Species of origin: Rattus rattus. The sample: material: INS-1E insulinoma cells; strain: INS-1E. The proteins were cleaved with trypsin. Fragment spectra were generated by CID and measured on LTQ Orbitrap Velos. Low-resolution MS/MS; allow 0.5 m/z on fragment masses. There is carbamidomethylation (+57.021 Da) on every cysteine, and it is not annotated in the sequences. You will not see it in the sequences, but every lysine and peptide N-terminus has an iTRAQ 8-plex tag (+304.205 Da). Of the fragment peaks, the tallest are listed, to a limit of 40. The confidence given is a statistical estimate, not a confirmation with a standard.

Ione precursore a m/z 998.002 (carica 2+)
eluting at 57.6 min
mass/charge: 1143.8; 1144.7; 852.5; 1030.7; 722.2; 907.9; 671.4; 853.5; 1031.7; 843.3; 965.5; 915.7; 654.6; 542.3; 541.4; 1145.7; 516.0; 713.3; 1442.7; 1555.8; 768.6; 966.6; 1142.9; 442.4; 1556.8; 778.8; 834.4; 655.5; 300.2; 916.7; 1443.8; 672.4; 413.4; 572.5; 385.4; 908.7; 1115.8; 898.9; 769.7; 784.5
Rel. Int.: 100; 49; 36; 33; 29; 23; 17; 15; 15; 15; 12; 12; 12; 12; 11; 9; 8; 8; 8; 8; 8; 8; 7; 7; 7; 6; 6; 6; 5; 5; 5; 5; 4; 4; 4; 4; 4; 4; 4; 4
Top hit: HVINFDLPSDIEEY [99%]
Elemental formula: C84[13C]7H135N20[15N]O29 | Calculated monoisotopic mass: 1993.9940 Da | Intensity explained: 83% | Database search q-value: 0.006 | Peptide ends: one end was not made by the enzyme | Order taken from the database: P8-D10
Assigned peaks: 852.5 y(7), 965.5 y(8), 442.4 b(1), 541.4 b(2), 654.6 b(3), 768.6 b(4), 915.7 b(5), 1030.7 b(6), 1143.8 b(7), 572.5 b(7)++, 1442.7 b(10), 722.2 b(10)++, 1555.8 b(11), 778.8 b(11)++, 843.3 b(12)++, 907.9 b(13)++, 834.4 y(7)-H2O, 1115.8 a(7), 655.5 b(3) isotope, 769.7 b(4) isotope, 853.5 y(7) isotope, 916.7 b(5) isotope, 966.6 y(8) isotope, 1031.7 b(6) isotope, 1144.7 b(7) isotope, 1443.8 b(10) isotope, 1556.8 b(11) isotope